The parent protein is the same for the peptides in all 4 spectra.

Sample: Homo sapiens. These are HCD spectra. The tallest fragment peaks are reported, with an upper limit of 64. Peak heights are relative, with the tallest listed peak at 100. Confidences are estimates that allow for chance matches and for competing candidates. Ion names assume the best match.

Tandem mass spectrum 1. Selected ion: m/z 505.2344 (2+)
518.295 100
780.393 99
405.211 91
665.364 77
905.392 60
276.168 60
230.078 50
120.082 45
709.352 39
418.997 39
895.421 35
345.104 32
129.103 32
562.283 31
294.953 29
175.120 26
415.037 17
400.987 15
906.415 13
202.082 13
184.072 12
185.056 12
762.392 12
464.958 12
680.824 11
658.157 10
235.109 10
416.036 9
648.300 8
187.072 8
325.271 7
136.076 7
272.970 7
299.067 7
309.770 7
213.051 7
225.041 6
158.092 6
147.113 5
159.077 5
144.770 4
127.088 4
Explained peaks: y1 +R at 175.12, y2 +T at 276.17, y3 +E at 405.21, y4 +I at 518.30, y5 +F at 665.36, y6 +D at 780.39, y7 +D at 895.42, b2 +ND at 230.08, b3 +D at 345.10, y1-NH3 at 158.09, b2-NH3 at 213.05, a2 at 202.08, imm F at 120.08
Sequence: NDDFIETR
Conf.: 99%
Alternatives: nothing close

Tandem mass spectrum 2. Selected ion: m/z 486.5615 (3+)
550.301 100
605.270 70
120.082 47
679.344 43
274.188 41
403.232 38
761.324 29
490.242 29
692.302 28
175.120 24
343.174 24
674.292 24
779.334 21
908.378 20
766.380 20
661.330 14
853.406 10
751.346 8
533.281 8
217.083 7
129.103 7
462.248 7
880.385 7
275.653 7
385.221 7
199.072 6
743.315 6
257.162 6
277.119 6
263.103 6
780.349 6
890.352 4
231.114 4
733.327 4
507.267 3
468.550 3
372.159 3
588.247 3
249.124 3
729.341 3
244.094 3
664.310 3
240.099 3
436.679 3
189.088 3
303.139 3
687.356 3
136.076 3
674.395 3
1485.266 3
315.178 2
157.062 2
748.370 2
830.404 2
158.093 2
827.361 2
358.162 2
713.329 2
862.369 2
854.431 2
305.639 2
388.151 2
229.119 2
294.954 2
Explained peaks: y1 +R at 175.12, y2 +V at 274.19, y3 +E at 403.23, y4 +F at 550.30, y4 2+ at 275.65, y5 +E at 679.34, y6 +S at 766.38, y7 +S at 853.41, b3 +RGE at 343.17, b4 +F at 490.24, b5 +D at 605.27, b5 2+ at 303.14, b6 +S at 692.30, b7 +S at 779.33, b8 +E at 908.38, y1-NH3 at 158.09, y2-NH3 at 257.16, y3-H2O at 385.22, y5-H2O at 661.33, y6-H2O at 748.37, b5-NH3 at 588.25, b6-H2O at 674.29, b7-H2O at 761.32, a3 at 315.18, a4 at 462.25, a6 at 664.31, a8 at 880.39, p 2+ at 729.34, int SE-CO at 189.09, int SE-H2O at 199.07, int SE at 217.08, int EV at 229.12, int EF-CO at 249.12, int FD at 263.10, int EF at 277.12, imm F at 120.08
Sequence: RGEFDSSEFEVR
Conf.: 99%
Alternatives: nothing close

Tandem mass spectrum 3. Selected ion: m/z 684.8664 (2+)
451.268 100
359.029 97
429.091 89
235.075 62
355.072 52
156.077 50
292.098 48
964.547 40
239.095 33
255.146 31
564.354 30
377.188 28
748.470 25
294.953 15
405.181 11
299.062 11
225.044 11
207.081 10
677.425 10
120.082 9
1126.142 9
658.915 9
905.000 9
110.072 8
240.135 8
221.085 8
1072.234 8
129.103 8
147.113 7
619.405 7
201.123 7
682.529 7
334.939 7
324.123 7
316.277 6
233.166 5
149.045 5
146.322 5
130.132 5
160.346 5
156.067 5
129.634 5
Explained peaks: y1 +H at 156.08, y2 +V at 255.15, y4 +PV at 451.27, y5 +L at 564.35, y6 +L at 677.43, y7 +A at 748.47, y9 +SE at 964.55, b2 +M[+15.9949]S at 235.08, b3 +G at 292.10, b4 +L at 405.18, a2 at 207.08, a4 at 377.19, int LS at 201.12, imm H at 110.07
Sequence: M[+15.9949]SGLSEALLPVVH
Conf.: 99%
Alternatives: nothing close

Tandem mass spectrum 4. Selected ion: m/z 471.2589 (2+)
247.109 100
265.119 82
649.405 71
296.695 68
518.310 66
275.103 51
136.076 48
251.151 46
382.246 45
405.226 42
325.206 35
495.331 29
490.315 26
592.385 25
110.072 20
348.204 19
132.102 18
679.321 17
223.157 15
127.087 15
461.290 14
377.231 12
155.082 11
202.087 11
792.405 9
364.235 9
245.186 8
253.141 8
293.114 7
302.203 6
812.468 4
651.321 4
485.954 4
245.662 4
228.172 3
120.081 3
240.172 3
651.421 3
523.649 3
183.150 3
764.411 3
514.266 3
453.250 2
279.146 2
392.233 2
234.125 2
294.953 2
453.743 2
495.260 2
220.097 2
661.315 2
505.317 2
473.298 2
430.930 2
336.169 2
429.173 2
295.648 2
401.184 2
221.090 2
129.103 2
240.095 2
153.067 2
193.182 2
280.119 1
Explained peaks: y1 +L at 132.10, y2 +I at 245.19, y3 +H at 382.25, y4 +I at 495.33, y5 +P at 592.39, y5 2+ at 296.70, y6 +G at 649.41, y6 2+ at 325.21, y7 +Y at 812.47, b2 +EY at 293.11, y3-H2O at 364.24, b2-H2O at 275.10, b6-H2O at 679.32, b7-H2O at 792.41, a2 at 265.12, int GP-CO at 127.09, int GP at 155.08, int YG at 221.09, int IH-CO at 223.16, int IH at 251.15, int PIH at 348.20, int GPIH at 405.23, int PIHI at 461.29, imm H at 110.07, imm Y at 136.08
Sequence: EYGPIHIL
Conf.: 99%
Alternatives: nothing close

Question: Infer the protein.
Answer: Sorting nexin-7 (SNX7, Q9UNH6).

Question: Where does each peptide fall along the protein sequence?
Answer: RGEFDSSEFEVR (60-71), NDDFIETR (110-117), EYGPIHIL (223-230), MSGLSEALLPVVH (260-272).

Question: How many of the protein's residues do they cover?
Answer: 11% of the protein: 41 of 387 residues.